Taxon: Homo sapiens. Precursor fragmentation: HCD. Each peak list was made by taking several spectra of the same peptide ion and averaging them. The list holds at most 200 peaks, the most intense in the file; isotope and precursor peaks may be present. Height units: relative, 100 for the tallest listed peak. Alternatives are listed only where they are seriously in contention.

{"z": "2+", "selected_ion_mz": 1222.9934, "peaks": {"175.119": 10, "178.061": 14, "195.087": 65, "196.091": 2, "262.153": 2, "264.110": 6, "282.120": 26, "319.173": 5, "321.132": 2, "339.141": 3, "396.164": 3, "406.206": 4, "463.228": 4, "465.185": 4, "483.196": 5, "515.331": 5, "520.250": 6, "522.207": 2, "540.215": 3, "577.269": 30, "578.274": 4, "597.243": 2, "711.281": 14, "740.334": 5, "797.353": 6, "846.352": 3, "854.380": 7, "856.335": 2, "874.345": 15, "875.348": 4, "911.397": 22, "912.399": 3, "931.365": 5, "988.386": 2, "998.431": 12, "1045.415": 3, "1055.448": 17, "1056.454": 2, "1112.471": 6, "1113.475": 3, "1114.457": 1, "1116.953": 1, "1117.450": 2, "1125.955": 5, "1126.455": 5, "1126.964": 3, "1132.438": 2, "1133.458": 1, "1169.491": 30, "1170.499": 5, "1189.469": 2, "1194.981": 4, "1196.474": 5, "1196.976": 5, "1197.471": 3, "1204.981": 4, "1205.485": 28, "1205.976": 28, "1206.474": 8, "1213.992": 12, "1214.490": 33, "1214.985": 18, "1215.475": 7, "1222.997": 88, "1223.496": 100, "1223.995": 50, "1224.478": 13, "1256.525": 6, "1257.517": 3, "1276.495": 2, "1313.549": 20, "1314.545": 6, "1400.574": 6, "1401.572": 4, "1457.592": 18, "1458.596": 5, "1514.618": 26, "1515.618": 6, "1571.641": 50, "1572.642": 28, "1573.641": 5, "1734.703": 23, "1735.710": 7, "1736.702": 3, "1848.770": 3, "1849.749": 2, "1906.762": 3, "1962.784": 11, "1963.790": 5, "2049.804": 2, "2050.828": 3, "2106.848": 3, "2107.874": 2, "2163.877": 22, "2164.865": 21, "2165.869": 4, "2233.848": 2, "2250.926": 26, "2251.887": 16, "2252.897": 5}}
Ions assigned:
y1	175.12
y2	262.15
y3	319.17
y4	406.21
y5	463.23
y6	520.25
y7	577.27
y8	740.33
y9	797.35
y10	854.38
y11	911.40
y12	998.43
y13	1055.45
y14	1112.47
y15	1169.49
y16	1256.53
y17	1313.55
y18	1400.57
y19	1457.59
y20	1514.62
y21	1571.64
y22	1734.70
y23	1848.77
y25	1962.78
y26	2049.80
y27	2106.85
y28	2163.88
y29	2250.93
y29 2+	1125.96
b2	195.09
b3	282.12
b4	339.14
b5	396.16
b6	483.20
b7	540.22
b8	597.24
b9	711.28
b10	874.35
b11	931.37
b12	988.39
b13	1045.42
b14	1132.44
b15	1189.47
b16	1276.50
y29-NH3	2233.85
y29-H2O 2+	1116.95
y29-NH3 2+	1117.45
b3-H2O	264.11
b4-H2O	321.13
b6-H2O	465.19
b7-H2O	522.21
b10-H2O	856.34
a10	846.35
precursor-H2O 2+	1213.99
precursor-NH3 2+	1214.49
precursor 2+	1223.00
b2 isotope	196.09
y7 isotope	578.27
b10 isotope	875.35
y11 isotope	912.40
y13 isotope	1056.45
y14 isotope	1113.48
y29 2+ isotope	1126.46
y29 2+ 2nd isotope	1126.96
b14 isotope	1133.46
y15 isotope	1170.50
precursor-NH3 2+ isotope	1214.99
precursor-NH3 2+ 2nd isotope	1215.48
precursor 2+ isotope	1223.50
precursor 2+ 2nd isotope	1224.00
precursor 2+ 3rd isotope	1224.48
y16 isotope	1257.52
y17 isotope	1314.55
y18 isotope	1401.57
y19 isotope	1458.60
y20 isotope	1515.62
y21 isotope	1572.64
y21 2nd isotope	1573.64
y22 isotope	1735.71
y22 2nd isotope	1736.70
y23 isotope	1849.75
y25 isotope	1963.79
y26 isotope	2050.83
y27 isotope	2107.87
y28 isotope	2164.87
y28 2nd isotope	2165.87
Peptide: GHSGGSGGNYGGGSGSGGGSGGGYGGGSGSR
Reliability: very high
Lower-ranked matches: -
Modified residues: none; Calculated monoisotopic mass: 2443.9722 Da; From protein: Keratin, type I cytoskeletal 9 (KRT9, P35527); Protein positions: 549-579; Taxon: Homo sapiens